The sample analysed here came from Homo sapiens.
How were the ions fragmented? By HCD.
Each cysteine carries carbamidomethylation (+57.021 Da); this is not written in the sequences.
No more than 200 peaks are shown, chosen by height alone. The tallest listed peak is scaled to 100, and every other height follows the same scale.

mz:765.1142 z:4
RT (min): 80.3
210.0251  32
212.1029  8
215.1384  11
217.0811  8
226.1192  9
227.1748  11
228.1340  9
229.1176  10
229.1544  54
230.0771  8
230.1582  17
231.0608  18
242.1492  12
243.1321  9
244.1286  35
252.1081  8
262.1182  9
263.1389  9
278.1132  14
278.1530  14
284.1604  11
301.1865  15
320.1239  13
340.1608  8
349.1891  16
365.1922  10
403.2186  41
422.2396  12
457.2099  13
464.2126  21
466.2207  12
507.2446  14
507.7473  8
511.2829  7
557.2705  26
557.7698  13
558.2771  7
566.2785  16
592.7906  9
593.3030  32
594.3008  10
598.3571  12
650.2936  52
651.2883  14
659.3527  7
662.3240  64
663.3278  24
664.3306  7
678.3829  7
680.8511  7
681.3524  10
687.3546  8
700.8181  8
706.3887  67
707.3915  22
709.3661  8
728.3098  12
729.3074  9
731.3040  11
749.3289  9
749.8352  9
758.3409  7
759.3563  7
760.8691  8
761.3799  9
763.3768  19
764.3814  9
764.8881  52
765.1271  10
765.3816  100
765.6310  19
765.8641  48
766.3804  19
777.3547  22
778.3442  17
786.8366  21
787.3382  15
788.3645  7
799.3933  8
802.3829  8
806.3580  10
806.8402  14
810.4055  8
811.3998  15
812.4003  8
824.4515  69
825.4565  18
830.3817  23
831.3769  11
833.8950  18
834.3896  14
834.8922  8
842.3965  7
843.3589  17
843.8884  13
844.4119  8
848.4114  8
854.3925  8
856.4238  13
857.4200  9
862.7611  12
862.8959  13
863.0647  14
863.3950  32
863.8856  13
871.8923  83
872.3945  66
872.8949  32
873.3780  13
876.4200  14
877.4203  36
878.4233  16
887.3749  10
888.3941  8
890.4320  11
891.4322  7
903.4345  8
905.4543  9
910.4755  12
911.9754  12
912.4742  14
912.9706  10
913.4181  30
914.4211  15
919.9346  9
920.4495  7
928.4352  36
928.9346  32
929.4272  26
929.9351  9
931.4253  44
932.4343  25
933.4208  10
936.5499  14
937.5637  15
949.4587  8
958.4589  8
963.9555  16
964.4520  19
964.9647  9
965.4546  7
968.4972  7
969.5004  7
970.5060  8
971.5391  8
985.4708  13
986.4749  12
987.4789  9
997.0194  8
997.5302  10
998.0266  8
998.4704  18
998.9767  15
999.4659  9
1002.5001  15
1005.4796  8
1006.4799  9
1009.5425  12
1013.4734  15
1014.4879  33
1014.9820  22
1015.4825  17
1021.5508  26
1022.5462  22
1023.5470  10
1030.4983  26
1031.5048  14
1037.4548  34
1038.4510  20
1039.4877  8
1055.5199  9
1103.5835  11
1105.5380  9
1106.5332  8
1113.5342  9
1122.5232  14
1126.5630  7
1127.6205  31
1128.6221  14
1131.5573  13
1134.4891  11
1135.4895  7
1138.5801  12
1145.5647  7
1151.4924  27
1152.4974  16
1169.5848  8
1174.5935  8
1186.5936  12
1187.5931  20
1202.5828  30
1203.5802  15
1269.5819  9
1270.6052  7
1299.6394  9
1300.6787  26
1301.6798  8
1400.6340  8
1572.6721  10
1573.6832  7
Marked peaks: {"728.31": "y6", "856.42": "y7", "985.47": "y8", "1122.52": "y9", "1269.58": "y10", "1400.63": "y11", "700.82": "y11++", "758.34": "y12++", "1572.67": "y13", "786.84": "y13++", "871.89": "y15++", "928.44": "y16++", "963.96": "y17++", "1014.49": "y18++", "1299.64": "y23++", "958.46": "y25+++", "731.30": "b6", "830.38": "b7", "931.43": "b8", "466.22": "b8++", "1030.50": "b9", "1131.56": "b10", "566.28": "b10++", "1202.58": "b11", "228.13": "y2-H2O", "229.12": "y2-NH3", "749.33": "y12-H2O++", "862.90": "y15-H2O++", "863.40": "y15-NH3++", "919.93": "y16-NH3++", "1005.48": "y18-H2O++", "1055.52": "y19-NH3++", "1105.54": "y20-H2O++", "913.42": "b8-H2O", "457.21": "b8-H2O++", "1013.47": "b9-NH3", "507.24": "b9-NH3++", "1113.53": "b10-H2O", "557.27": "b10-H2O++", "592.79": "b11-H2O++", "763.38": "b15-NH3++", "802.38": "a7", "903.43": "a8", "1002.50": "a9", "1174.59": "a11", "760.87": "p-NH3++++", "242.15": "int AIG", "507.75": "b9-NH3++ isotope", "557.77": "b10-H2O++ isotope", "729.31": "y6 isotope", "749.84": "y12-H2O++ isotope", "787.34": "y13++ isotope", "857.42": "y7 isotope", "872.39": "y15++ isotope", "872.89": "y15++ 2nd isotope", "914.42": "b8-H2O isotope", "928.93": "y16++ isotope", "932.43": "b8 isotope", "964.45": "y17++ isotope", "986.47": "y8 isotope", "987.48": "y8 2nd isotope", "1014.98": "y18++ isotope", "1015.48": "y18++ 2nd isotope", "1031.50": "b9 isotope", "1203.58": "b11 isotope", "1573.68": "y13 isotope"}
Peptide call: ALCDRDVTVTAIGIGDMFHEKHESENL (probable, 90%)
Modified residues: only the fixed ones | Calculated mass: 3056.4332 Da | Matched intensity: 34% | Backbone bonds with an ion: 17 of 26 | Protein: Collagen alpha-2(VI) chain (COL6A2, P12110) | Measured neutral mass: 3056.428 Da | Residues the ladder does not order: A1-L2, C3-D4, R5-D6, G13-I14, H22-L27